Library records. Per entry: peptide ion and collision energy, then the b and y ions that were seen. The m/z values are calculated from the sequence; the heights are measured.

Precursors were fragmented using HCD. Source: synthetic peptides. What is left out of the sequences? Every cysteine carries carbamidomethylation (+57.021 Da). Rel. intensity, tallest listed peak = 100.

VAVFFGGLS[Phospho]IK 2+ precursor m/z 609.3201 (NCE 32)
- 147.113|7 <y1>
- 171.113|100 <b2>
- 260.197|5 <y2>
- 270.181|45 <b3>
- 417.250|6 <b4>
- 427.195|5 <y3>
- 474.733|3 <y8++>
- 597.301|6 <y5>
- 654.322|38 <y6>
- 801.391|55 <y7>
- 948.459|50 <y8>
- 1047.527|18 <y9>
- 1118.565|8 <y10>

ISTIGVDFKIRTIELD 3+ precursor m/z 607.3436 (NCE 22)
- 134.045|11 <y1>
- 201.123|29 <b2>
- 247.129|6 <y2>
- 567.830|14 <y9++>
- 674.877|6 <y11++>
- 703.388|49 <y12++>
- 759.930|31 <y13++>
- 787.451|20 <b14++>
- 810.454|100 <y14++>
- 843.993|14 <b15++>
- 853.970|91 <y15++>
- 859.488|3 <y7>

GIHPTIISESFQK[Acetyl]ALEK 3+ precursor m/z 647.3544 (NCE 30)
- 147.113|51 <y1>
- 171.113|8 <b2>
- 276.155|35 <y2>
- 308.172|37 <b3>
- 379.724|16 <y6++>
- 389.239|22 <y3>
- 453.258|31 <y7++>
- 460.277|39 <y4>
- 496.774|8 <y8++>
- 506.272|8 <b5>
- 619.356|88 <b6>
- 630.382|82 <y5>
- 732.440|81 <b7>
- 740.893|9 <b13++>
- 758.441|100 <y6>
- 819.472|23 <b8>
- 905.509|53 <y7>
- 948.515|39 <b9>
- 992.541|54 <y8>
- 1035.547|35 <b10>
- 1121.584|10 <y9>
- 1208.616|24 <y10>

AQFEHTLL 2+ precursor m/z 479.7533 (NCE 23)
- 132.102|27 <y1>
- 200.103|69 <b2>
- 245.186|5 <y2>
- 347.171|5 <b3>
- 357.664|10 <b6++>
- 380.205|2 <y6++>
- 414.206|9 <b7++>
- 444.235|9 <y7++>
- 476.214|1 <b4>
- 483.293|10 <y4>
- 612.335|9 <y5>
- 613.273|1 <b5>
- 714.321|14 <b6>
- 759.404|100 <y6>
- 827.405|30 <b7>
- 887.462|2 <y7>

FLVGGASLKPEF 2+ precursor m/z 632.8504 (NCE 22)
- 166.086|9 <y1>
- 261.160|100 <b2>
- 360.228|26 <b3>
- 392.182|40 <y3>
- 417.250|8 <b4>
- 474.271|4 <b5>
- 502.774|42 <y10++>
- 520.277|13 <y4>
- 545.308|10 <b6>
- 550.311|9 <b11++>
- 559.316|6 <y11++>
- 633.361|86 <y5>
- 720.393|21 <y6>
- 745.424|7 <b8>
- 791.430|9 <y7>
- 848.451|20 <y8>
- 873.519|15 <b9>
- 905.473|72 <y9>
- 1004.541|58 <y10>
- 1099.615|5 <b11>
- 1117.625|2 <y11>

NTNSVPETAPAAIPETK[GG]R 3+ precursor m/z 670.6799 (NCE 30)
- 175.119|2 <y1>
- 216.098|13 <b2>
- 330.141|2 <b3>
- 372.704|22 <y5++>
- 417.173|6 <b4>
- 429.246|2 <y6++>
- 516.241|6 <b5>
- 518.305|5 <y3>
- 548.809|8 <y9++>
- 647.347|5 <y4>
- 744.400|100 <y5>
- 747.899|18 <y13++>
- 797.433|1 <y14++>
- 857.484|8 <y6>
- 914.421|6 <b9>
- 928.521|7 <y7>
- 999.558|4 <y8>
- 1082.511|1 <b11>
- 1096.611|33 <y9>
- 1153.548|4 <b12>
- 1167.648|3 <y10>
- 1268.696|3 <y11>
- 1494.791|2 <y13>

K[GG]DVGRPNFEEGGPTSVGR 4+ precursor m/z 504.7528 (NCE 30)
- 166.108|1 <y3++>
- 175.119|7 <y1>
- 209.624|3 <y4++>
- 232.140|31 <y2>
- 308.674|47 <y6++>
- 331.209|32 <y3>
- 335.685|3 <b5++>
- 337.185|2 <y7++>
- 358.172|11 <b2>
- 386.528|1 <b9+++>
- 418.241|100 <y4>
- 429.542|3 <b10+++>
- 441.233|11 <b7++>
- 448.549|2 <b11+++>
- 457.241|8 <b3>
- 499.908|2 <b13+++>
- 514.262|2 <b4>
- 514.767|25 <b8++>
- 519.289|81 <y5>
- 533.590|3 <b14+++>
- 579.289|47 <b9++>
- 616.341|25 <y6>
- 643.810|36 <b10++>
- 670.363|8 <b5>
- 672.321|40 <b11++>
- 673.820|4 <y13++>
- 700.831|93 <b12++>
- 730.384|5 <y8>
- 859.427|3 <y9>
- 881.459|4 <b7>
- 1028.527|3 <b8>
- 1157.570|3 <b9>

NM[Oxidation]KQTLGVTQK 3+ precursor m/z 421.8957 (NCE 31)
- 147.113|23 <y1>
- 238.147|2 <y4++>
- 262.086|10 <b2>
- 275.171|11 <y2>
- 310.147|5 <b5++>
- 376.219|40 <y3>
- 390.181|4 <b3>
- 475.287|10 <y4>
- 501.801|3 <y9++>
- 518.239|3 <b4>
- 532.309|100 <y5>
- 619.287|14 <b5>
- 645.393|10 <y6>
- 746.441|4 <y7>
- 874.499|2 <y8>

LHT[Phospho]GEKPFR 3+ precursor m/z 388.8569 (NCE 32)
- 175.119|21 <y1>
- 210.124|25 <y3++>
- 251.150|41 <b2>
- 274.171|3 <y4++>
- 322.187|20 <y2>
- 367.203|4 <y6++>
- 419.240|100 <y3>
- 526.240|4 <y8++>
- 547.335|13 <y4>
- 618.228|2 <b5>
- 676.378|3 <y5>
- 733.399|10 <y6>

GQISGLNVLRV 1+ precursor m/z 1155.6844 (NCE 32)
- 186.087|38 <b2>
- 274.187|25 <y2>
- 299.171|38 <b3>
- 386.203|12 <b4>
- 387.271|50 <y3>
- 443.225|50 <b5>
- 486.340|25 <y4>
- 556.309|25 <b6>
- 600.383|25 <y5>
- 670.352|38 <b7>
- 713.467|12 <y6>
- 769.420|100 <b8>
- 770.488|38 <y7>
- 857.520|25 <y8>
- 882.504|38 <b9>
- 1038.605|100 <b10>

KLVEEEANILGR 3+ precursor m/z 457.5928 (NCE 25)
- 173.116|3 <y3++>
- 175.119|4 <y1>
- 229.658|6 <y4++>
- 232.140|53 <y2>
- 242.186|3 <b2>
- 286.679|4 <y5++>
- 322.198|2 <y6++>
- 341.255|10 <b3>
- 345.224|100 <y3>
- 364.695|5 <b6++>
- 400.213|4 <b7++>
- 457.235|6 <b8++>
- 458.309|27 <y4>
- 470.297|7 <b4>
- 513.777|3 <b9++>
- 572.352|24 <y5>
- 599.340|11 <b5>
- 643.389|5 <y6>
- 728.383|19 <b6>
- 799.420|11 <b7>
- 913.463|20 <b8>
- 1026.547|3 <b9>

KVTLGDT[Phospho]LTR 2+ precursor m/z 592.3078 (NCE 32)
- 175.119|24 <y1>
- 228.171|31 <b2>
- 276.167|14 <y2>
- 329.218|10 <b3>
- 389.251|27 <y3>
- 442.302|8 <b4>
- 614.351|10 <b6>
- 742.313|41 <y6>
- 855.397|31 <y7>
- 956.445|100 <y8>
- 1055.513|33 <y9>

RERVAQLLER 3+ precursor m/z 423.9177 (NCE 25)
- 175.119|39 <y1>
- 221.630|8 <b3++>
- 271.164|2 <b4++>
- 286.151|3 <b2>
- 304.162|5 <y2>
- 306.682|5 <b5++>
- 370.712|6 <b6++>
- 417.246|22 <y3>
- 427.254|10 <b7++>
- 483.796|25 <b8++>
- 492.801|8 <y8++>
- 530.330|21 <y4>
- 548.317|100 <b9++>
- 557.322|31 <y9++>
- 658.388|9 <y5>
- 729.425|5 <y6>
- 828.494|5 <y7>